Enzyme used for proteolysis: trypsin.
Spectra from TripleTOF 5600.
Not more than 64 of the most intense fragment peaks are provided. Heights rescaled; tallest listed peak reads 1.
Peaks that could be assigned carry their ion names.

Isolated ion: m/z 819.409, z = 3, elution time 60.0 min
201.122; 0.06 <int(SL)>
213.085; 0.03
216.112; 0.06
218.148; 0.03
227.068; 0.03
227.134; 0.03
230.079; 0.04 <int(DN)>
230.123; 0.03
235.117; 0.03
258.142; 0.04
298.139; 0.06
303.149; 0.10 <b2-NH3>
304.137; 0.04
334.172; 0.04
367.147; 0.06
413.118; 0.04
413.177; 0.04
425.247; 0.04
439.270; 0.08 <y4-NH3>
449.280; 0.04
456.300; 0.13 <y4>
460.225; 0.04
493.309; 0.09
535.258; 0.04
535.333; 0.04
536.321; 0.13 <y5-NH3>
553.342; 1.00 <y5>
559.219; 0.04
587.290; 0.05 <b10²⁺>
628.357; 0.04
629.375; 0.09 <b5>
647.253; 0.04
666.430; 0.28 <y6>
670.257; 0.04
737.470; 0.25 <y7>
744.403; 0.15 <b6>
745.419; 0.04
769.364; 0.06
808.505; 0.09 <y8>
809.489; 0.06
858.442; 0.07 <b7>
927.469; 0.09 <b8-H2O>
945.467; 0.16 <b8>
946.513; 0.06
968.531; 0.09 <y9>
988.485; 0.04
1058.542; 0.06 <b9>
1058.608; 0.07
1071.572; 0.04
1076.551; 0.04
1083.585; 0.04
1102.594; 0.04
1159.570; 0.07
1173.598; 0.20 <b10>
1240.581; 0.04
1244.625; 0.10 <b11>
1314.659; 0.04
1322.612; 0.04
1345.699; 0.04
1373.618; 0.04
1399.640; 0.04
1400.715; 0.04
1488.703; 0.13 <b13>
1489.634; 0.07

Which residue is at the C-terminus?
Residue: arginine (R).

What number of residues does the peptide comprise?
Residue count: 22.

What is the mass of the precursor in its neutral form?
2455.205 Da, the result of (m/z minus 1.00728) times 3.

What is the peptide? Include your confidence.
YRPVIDNSLDAEDC[Carbamidomethyl]AAIPPAIR (99%)